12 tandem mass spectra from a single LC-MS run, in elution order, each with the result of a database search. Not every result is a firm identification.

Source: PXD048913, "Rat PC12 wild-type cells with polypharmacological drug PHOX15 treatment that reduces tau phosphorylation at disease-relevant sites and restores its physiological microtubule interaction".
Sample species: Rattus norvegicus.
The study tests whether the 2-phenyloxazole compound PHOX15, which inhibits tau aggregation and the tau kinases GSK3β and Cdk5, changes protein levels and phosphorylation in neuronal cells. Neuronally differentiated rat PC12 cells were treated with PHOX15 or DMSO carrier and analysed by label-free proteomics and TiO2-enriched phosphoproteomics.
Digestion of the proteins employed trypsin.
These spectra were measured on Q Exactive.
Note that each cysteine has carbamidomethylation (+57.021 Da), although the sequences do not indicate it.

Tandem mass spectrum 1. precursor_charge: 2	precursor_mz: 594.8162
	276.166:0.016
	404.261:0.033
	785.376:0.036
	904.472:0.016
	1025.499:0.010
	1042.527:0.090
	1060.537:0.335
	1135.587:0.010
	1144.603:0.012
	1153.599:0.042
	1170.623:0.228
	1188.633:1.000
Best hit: QRLEEETRK
P(correct): 0.90
Ion assignments: 1188.633 = p, 1042.527 = b8, 785.376 = b6, 404.261 = y3, 904.472 = y7, 1025.499 = b8-NH3

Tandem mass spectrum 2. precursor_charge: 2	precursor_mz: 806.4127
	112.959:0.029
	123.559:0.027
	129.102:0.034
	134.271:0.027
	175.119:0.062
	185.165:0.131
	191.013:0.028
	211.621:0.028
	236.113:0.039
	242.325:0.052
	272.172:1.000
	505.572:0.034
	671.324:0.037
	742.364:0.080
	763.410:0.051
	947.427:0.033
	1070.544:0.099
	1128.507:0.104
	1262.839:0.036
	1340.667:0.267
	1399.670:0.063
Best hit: IVGSNASQLAHFDPR
P(correct): 0.90
Ion assignments: 272.172 = y2, 1340.667 = b13, 185.165 = a2, 1070.544 = y9, 742.364 = y6, 1399.670 = y13, 175.119 = y1, 671.324 = y5

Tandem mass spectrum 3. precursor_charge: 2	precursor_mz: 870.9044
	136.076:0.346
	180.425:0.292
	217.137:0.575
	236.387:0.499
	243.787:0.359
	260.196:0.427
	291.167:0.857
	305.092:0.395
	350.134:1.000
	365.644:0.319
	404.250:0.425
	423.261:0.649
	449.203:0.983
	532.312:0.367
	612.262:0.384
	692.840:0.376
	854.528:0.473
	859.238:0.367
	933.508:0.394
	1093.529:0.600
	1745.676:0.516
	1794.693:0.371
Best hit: MLSCGVCTSNVQLSGK
P(correct): 0.90
Ion assignments: 291.167 = y3, 1093.529 = y10, 217.137 = a2, 404.250 = y4, 305.092 = internal-SCG, 933.508 = y9, 532.312 = y5

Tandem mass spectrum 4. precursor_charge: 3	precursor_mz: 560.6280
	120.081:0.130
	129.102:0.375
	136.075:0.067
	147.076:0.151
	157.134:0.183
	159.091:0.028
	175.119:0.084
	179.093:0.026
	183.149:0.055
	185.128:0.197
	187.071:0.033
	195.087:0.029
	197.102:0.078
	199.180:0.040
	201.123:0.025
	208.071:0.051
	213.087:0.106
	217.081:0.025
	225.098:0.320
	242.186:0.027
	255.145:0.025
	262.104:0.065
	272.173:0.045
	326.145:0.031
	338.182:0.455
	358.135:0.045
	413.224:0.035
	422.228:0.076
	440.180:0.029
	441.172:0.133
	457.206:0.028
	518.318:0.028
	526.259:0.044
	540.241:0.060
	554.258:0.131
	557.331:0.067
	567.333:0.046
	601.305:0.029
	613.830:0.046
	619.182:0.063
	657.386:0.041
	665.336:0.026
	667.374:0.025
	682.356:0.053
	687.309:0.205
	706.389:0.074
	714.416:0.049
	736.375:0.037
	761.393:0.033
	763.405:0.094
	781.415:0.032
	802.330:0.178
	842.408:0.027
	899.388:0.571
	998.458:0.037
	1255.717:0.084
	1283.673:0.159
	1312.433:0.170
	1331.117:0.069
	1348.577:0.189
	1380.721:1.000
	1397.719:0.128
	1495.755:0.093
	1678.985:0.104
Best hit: ALDPGGELEREQLPR
P(correct): 0.90
Ion assignments: 1380.721 = y12, 185.128 = b2, 157.134 = a2, 1283.673 = y11, 1495.755 = y13, 175.119 = y1, 682.356 = y12-NH3²⁺, 613.830 = y10²⁺, 272.173 = y2, 255.145 = y2-NH3

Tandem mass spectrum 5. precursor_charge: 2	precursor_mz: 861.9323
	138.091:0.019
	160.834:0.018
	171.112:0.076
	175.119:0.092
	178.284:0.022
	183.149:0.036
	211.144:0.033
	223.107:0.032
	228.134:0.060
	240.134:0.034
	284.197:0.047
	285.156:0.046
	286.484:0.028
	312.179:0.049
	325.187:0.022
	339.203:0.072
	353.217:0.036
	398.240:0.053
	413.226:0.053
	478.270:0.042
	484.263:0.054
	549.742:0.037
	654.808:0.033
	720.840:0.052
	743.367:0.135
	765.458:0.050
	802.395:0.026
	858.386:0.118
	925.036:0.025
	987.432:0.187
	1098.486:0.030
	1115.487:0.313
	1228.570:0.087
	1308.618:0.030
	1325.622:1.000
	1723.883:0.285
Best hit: LGLNPLQEDCVATHR
P(correct): 0.99
Ion assignments: 1325.622 = y11, 1115.487 = y9, 987.432 = y8, 743.367 = y6, 858.386 = y7, 175.119 = y1, 1228.570 = y10, 171.112 = b2, 339.203 = internal-PLQ, 228.134 = internal-LN, 484.263 = y4, 413.226 = y3, 398.240 = b4, 312.179 = y2, 284.197 = b3, 285.156 = internal-GLN, 478.270 = b5-NH3, 549.742 = y9-NH3²⁺, 183.149 = internal-PL-CO, 654.808 = y11-NH3²⁺, 211.144 = internal-PL, 1308.618 = y11-NH3, 325.187 = internal-LNP

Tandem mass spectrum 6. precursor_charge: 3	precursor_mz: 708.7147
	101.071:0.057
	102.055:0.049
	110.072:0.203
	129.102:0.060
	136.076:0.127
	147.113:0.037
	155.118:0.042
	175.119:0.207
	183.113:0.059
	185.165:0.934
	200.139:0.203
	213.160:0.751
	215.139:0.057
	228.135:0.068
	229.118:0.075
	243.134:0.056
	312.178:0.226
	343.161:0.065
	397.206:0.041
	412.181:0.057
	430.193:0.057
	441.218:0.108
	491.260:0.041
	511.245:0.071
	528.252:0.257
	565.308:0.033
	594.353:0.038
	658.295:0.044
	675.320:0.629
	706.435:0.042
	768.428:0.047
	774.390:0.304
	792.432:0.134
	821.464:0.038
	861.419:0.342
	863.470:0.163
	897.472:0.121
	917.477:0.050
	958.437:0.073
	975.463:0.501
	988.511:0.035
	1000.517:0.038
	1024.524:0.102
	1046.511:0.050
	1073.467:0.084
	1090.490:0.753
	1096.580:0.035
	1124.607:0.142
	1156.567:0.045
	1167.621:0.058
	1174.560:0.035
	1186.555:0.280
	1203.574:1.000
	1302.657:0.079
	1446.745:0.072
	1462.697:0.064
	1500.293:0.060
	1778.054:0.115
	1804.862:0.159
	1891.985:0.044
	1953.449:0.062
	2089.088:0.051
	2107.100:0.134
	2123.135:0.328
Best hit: REVQALAELNHANIVQYR
P(correct): 0.90
Ion assignments: 175.119 = y1, 110.072 = imm H, 863.470 = y7, 1124.607 = b10, 792.432 = y6, 136.076 = imm Y, 897.472 = b8, 1446.745 = b13, 101.071 = imm Q, 102.055 = imm E, 768.428 = b7, 1000.517 = y8, 565.308 = y4
Further peaks fit a co-eluting peptide: IVLDNSVFSEHR (2+), giving 213.160 = b2, 312.178 = y2, 441.218 = y3, 528.252 = y4, 675.320 = y5, 774.390 = y6, 861.419 = y7, 975.463 = y8, 1090.490 = y9, 1203.574 = y10

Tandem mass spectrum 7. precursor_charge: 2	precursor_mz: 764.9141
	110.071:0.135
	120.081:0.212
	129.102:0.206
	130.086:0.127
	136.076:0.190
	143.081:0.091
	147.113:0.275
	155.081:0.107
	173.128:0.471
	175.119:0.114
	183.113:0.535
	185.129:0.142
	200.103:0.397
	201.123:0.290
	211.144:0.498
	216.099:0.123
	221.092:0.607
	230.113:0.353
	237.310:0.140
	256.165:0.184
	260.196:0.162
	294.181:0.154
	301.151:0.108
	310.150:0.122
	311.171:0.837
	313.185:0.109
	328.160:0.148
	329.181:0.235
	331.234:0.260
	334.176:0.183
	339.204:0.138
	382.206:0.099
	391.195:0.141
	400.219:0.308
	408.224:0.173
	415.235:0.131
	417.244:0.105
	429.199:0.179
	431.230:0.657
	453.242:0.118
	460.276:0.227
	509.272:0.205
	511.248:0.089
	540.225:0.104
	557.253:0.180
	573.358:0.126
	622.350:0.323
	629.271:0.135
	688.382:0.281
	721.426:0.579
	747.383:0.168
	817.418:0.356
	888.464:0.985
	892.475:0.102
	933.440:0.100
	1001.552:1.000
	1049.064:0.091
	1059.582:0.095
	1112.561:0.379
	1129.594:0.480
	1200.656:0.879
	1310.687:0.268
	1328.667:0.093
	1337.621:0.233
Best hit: VTQAQLAEDIEALK
P(correct): 0.99
Ion assignments: 1001.552 = y9, 888.464 = y8, 1200.656 = y11, 311.171 = b3-H2O, 183.113 = b2-H2O, 1129.594 = y10, 173.128 = a2, 200.103 = internal-QA, 817.418 = y7, 230.113 = internal-TQ, 400.219 = b4, 201.123 = b2, 688.382 = y6, 147.113 = y1, 1310.687 = y12-H2O, 331.234 = y3, 329.181 = b3, 460.276 = y4, 129.102 = y1-H2O, 429.199 = internal-LAED, 260.196 = y2, 328.160 = internal-QAQ, 185.129 = internal-LA, 130.086 = y1-NH3, 573.358 = y5, 313.185 = internal-AQL, 301.151 = internal-TQA, 382.206 = b4-H2O, 511.248 = b5-NH3

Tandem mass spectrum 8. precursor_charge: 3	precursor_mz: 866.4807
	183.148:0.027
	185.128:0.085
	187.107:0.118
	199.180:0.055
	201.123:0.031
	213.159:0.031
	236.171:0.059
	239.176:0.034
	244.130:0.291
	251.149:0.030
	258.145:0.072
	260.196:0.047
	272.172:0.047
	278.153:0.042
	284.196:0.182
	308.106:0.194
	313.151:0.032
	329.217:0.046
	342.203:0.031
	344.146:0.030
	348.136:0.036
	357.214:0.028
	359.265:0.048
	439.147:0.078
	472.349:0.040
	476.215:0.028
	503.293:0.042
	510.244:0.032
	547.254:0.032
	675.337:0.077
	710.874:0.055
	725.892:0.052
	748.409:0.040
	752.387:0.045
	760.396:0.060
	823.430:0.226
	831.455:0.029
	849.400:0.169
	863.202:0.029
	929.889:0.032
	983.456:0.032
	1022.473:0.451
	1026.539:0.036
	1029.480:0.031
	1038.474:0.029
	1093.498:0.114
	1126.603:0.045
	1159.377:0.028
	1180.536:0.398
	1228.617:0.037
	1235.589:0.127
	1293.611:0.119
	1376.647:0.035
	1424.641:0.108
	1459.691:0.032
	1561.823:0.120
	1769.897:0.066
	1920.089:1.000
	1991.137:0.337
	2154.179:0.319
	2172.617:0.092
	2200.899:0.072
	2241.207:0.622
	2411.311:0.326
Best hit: SVGLSYAPTLLGRPSSDNPNVLVLK
P(correct): 0.90
Ion assignments: 1920.089 = y18, 2241.207 = y21, 1991.137 = y19, 2411.311 = y23, 2154.179 = y20, 244.130 = b3, 284.196 = internal-LLG, 187.107 = b2, 258.145 = internal-GLS, 359.265 = y3, 260.196 = y2, 329.217 = a4, 748.409 = y14²⁺, 472.349 = y4, 213.159 = internal-VL, 201.123 = internal-LS, 357.214 = b4
Further peaks fit a co-eluting peptide: FCMISAPFCDSQLR (2+), giving 308.106 = b2, 439.147 = b3, 503.293 = y4, 1022.473 = y8, 1180.536 = y10

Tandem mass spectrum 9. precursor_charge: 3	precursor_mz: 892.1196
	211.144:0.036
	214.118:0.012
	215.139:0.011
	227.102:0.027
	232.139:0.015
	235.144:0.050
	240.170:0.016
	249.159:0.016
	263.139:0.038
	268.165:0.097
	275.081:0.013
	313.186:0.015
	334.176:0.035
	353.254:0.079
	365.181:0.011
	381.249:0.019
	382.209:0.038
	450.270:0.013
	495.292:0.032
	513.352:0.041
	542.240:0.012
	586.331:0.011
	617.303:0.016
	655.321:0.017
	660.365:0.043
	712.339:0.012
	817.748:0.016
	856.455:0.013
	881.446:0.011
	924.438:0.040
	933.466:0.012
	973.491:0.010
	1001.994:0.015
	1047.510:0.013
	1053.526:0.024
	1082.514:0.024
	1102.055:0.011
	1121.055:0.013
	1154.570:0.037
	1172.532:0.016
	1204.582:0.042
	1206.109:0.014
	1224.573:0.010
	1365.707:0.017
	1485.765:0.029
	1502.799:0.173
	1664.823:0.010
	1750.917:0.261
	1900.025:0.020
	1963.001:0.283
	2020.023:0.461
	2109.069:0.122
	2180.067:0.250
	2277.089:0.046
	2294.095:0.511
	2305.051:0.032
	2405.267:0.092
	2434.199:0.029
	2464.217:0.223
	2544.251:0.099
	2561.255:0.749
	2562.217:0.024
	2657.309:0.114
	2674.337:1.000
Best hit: LPGINCGPDFTPSFANLGRPTLSSR
P(correct): 0.99
Ion assignments: 2674.337 = p, 2561.255 = y24, 2294.095 = y21, 2020.023 = y19, 1963.001 = y18, 1750.917 = y16, 2180.067 = y20, 2464.217 = y23, 1502.799 = y14, 2544.251 = y24-NH3, 268.165 = b3, 353.254 = a4, 2277.089 = y21-NH3, 660.365 = y6, 382.209 = internal-PGIN, 1154.570 = b22-H2O²⁺, 211.144 = b2, 495.292 = b5, 1485.765 = y14-NH3, 381.249 = b4, 655.321 = b6, 240.170 = a3, 1172.532 = b11, 1001.994 = y19-NH3²⁺, 1047.510 = b20-H2O²⁺, 275.081 = internal-NC, 856.455 = y8-NH3, 712.339 = b7, 542.240 = internal-PGINC, 933.466 = y17²⁺, 215.139 = internal-TL, 586.331 = y11²⁺, 973.491 = y18-NH3²⁺

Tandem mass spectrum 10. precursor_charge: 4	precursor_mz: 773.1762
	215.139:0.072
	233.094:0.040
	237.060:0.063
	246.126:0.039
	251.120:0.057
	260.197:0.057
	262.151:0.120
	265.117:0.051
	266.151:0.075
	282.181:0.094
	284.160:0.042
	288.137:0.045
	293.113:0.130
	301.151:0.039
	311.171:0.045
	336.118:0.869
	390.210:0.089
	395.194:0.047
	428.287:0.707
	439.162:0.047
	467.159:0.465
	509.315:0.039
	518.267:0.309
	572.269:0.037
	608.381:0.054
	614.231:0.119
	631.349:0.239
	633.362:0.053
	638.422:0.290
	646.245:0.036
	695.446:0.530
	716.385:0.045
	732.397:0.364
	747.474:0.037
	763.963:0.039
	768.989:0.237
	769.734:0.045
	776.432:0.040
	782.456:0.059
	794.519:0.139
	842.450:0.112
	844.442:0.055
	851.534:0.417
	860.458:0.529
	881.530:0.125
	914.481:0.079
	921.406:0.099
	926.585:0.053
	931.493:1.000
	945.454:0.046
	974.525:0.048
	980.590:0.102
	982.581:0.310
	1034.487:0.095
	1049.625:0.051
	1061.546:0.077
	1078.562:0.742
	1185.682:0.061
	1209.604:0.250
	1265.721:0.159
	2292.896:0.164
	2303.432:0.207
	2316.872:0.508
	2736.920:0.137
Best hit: MLKPLAQVVSWSQAGVEPSVMGVGPIPAIK
P(correct): 0.90
Ion assignments: 428.287 = y4, 695.446 = y7, 851.534 = y9, 982.581 = y10, 638.422 = y6, 1265.721 = y13, 794.519 = y8, 881.530 = b8, 980.590 = b9, 282.181 = internal-PLA, 266.151 = internal-PSV-H2O, 782.456 = b7, 260.197 = y2, 608.381 = internal-PLAQVV, 633.362 = y13²⁺, 1049.625 = b10-H2O, 311.171 = internal-GVGP, 288.137 = internal-VMG, 284.160 = internal-PSV

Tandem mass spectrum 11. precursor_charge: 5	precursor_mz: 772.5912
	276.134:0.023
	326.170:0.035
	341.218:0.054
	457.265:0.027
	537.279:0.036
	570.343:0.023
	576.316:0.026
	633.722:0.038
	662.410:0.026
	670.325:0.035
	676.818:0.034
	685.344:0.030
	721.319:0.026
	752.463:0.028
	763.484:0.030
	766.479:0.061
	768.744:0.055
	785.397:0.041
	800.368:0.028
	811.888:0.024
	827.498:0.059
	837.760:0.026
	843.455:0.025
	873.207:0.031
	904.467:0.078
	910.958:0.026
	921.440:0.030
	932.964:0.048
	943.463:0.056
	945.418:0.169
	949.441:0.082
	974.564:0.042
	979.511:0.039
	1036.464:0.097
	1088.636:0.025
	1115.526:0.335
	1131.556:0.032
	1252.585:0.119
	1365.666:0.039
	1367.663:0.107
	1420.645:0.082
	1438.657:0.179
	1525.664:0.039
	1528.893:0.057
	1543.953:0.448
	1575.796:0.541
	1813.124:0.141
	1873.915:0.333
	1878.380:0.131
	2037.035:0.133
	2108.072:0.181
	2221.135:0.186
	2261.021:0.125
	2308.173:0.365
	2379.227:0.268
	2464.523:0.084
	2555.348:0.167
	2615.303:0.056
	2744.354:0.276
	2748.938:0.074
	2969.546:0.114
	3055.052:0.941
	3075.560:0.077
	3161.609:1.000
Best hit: LSGDSNPLHIDPSFASIAGFEKPILHGLCTFGFSAR
P(correct): 0.90
Ion assignments: 1575.796 = y14, 2308.173 = y21, 1115.526 = y10, 2744.354 = b26, 2379.227 = y22, 2221.135 = y20, 2108.072 = y19, 945.418 = y8, 2037.035 = y18, 1252.585 = y11, 3075.560 = y28, 785.397 = y7, 1365.666 = y12, 537.279 = y5, 326.170 = internal-IDP, 1131.556 = b11-H2O, 921.440 = b9, 576.316 = internal-PLHID, 843.455 = y15-H2O²⁺, 276.134 = internal-AGF

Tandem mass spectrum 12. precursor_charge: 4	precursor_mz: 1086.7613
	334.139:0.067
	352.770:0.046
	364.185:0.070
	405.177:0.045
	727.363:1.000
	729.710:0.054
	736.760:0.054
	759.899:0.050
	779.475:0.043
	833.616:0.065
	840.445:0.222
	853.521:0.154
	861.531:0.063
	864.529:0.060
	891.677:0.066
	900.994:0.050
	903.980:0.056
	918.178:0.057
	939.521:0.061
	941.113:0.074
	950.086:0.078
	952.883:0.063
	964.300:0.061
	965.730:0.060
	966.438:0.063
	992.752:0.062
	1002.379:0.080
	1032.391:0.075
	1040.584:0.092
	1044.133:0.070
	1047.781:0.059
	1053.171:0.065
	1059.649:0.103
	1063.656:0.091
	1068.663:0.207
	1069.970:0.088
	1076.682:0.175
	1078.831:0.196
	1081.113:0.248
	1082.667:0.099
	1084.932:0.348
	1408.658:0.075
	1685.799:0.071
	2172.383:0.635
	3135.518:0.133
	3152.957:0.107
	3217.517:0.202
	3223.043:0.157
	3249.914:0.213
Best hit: GFEALEALEEAMKNPTGDGQSLEELSSCFYTVIPHNFGR
P(correct): 0.60
Ion assignments: 727.363 = y6, 840.445 = y7, 1408.658 = b27-H2O²⁺, 364.185 = y6²⁺, 334.139 = b3, 939.521 = y8, 405.177 = b4